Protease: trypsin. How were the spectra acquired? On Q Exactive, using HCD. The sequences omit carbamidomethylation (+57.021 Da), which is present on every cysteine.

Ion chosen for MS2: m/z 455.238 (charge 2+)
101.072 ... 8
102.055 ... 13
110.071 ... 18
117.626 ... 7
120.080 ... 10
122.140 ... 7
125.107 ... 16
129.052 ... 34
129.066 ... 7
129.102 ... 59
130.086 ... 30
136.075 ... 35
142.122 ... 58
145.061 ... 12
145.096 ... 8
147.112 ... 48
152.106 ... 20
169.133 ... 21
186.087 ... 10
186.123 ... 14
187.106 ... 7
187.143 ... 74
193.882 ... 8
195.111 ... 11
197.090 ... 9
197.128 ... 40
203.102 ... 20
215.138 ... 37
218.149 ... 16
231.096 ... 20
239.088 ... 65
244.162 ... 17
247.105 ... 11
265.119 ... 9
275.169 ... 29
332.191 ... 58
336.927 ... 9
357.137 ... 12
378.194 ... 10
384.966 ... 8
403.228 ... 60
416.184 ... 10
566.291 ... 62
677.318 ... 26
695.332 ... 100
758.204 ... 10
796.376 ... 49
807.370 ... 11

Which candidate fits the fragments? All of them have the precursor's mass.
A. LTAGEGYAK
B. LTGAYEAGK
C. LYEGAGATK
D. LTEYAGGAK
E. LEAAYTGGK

Answer: D (LTEYAGGAK). Matched b and y ions by option: 5 for A, 5 for B, 2 for C, 9 for D and 2 for E.

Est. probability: 99%
Identified fragments:
* 101.07 = AG-CO internal
* 102.06 = Imm-E
* 129.07 = AG internal
* 129.10 = y1-H2O+
* 130.09 = y1-NH3+
* 136.08 = Imm-Y
* 147.11 = y1+
* 186.09 = AGG internal
* 187.14 = a2+
* 197.13 = b2-H2O+
* 203.10 = TE-CO internal
* 215.14 = b2+
* 218.15 = y2+
* 231.10 = TE internal
* 275.17 = y3+
* 332.19 = y4+
* 403.23 = y5+
* 566.29 = y6+
* 677.32 = y7-H2O+
* 695.33 = y7+
* 796.38 = y8+